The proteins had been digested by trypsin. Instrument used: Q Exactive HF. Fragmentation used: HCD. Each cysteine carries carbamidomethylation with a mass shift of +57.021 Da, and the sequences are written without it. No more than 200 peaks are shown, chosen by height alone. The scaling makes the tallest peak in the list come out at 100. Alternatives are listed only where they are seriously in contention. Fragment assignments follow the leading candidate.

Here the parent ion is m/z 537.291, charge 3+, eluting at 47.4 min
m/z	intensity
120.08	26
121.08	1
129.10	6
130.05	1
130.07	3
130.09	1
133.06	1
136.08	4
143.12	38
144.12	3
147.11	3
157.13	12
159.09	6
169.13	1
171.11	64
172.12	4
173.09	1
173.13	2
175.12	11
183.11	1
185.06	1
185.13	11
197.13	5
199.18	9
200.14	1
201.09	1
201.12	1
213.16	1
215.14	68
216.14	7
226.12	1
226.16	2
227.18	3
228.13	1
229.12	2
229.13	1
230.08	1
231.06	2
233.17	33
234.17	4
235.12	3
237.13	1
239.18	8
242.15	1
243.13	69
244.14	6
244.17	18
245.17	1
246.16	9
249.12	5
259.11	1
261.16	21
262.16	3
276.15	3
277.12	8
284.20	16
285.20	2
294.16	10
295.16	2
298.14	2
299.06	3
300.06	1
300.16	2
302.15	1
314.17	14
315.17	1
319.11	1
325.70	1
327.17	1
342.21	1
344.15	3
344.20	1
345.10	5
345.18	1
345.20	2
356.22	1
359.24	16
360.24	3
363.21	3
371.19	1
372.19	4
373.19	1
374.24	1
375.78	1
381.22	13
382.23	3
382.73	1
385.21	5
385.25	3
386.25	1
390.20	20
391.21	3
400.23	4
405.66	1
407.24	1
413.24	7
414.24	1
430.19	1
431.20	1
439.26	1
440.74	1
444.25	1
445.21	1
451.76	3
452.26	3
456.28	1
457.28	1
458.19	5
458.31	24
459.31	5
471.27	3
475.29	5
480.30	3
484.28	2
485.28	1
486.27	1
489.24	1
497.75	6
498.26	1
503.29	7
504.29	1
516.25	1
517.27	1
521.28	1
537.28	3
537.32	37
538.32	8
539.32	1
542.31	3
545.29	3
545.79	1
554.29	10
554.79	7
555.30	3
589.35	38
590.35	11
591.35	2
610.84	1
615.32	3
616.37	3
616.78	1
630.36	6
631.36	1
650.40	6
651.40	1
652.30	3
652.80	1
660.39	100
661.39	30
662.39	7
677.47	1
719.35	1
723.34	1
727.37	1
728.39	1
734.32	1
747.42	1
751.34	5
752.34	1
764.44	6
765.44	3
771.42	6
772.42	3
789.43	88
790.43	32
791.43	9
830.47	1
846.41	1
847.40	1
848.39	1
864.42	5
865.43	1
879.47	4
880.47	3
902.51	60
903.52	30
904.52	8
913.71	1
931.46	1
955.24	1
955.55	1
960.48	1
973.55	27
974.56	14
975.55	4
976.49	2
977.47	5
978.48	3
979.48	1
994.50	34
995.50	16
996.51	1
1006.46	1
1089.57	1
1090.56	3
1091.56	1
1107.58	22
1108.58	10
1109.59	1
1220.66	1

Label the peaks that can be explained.
y1 147.11 | y2 244.17 | y3 381.22 | y4 480.30 | y6 650.40 | y6++ 325.70 | y7 764.44 | y8 879.47 | y9 994.50 | y9++ 497.75 | y10 1107.58 | y10++ 554.29 | y11 1220.66 | y11++ 610.84 | b2 243.13 | b3 390.20 | b4 503.29 | b5 616.37 | y1-H2O 129.10 | y1-NH3 130.09 | y2-H2O 226.16 | y3-H2O 363.21 | y7-NH3 747.42 | y9-NH3 977.47 | y9-NH3++ 489.24 | y10-NH3 1090.56 | b3-H2O 372.19 | a2 215.14 | a4 475.29 | int GVH 294.16 | int IN[Deamidated]N[Deamidated] 344.15 | int N[Deamidated]N[Deamidated]N 345.10 | int FII 374.24 | int GVHP 391.21 | int IGVH 407.24 | int IN[Deamidated]N[Deamidated]N 458.19 | imm. F 120.08 | imm. F 13C 121.08 | a2 13C 216.14 | b2 13C 244.14 | y2 13C 245.17 | int GVH 13C 295.16 | b3-H2O 13C 373.19 | y3 13C 382.23 | y9++ 13C 498.26 | b4 13C 504.29 | y10++ 13C 554.79 | y10++ 13C2 555.30 | y6 13C 651.40 | y7 13C 765.44 | y8 13C 880.47 | y9-NH3 13C 978.48 | y9-NH3 13C2 979.48 | y9 13C 995.50 | y9 13C2 996.51 | y10-NH3 13C 1091.56 | y10 13C 1108.58 | y10 13C2 1109.59

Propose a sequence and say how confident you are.
LEFIIN[Deamidated]N[Deamidated]NIGVHPK
Match probability: 95%
Could also be: none

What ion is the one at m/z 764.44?
m/z 764.44 is identified as y7, representing the last 7 residues (NIGVHPK), charge 1+.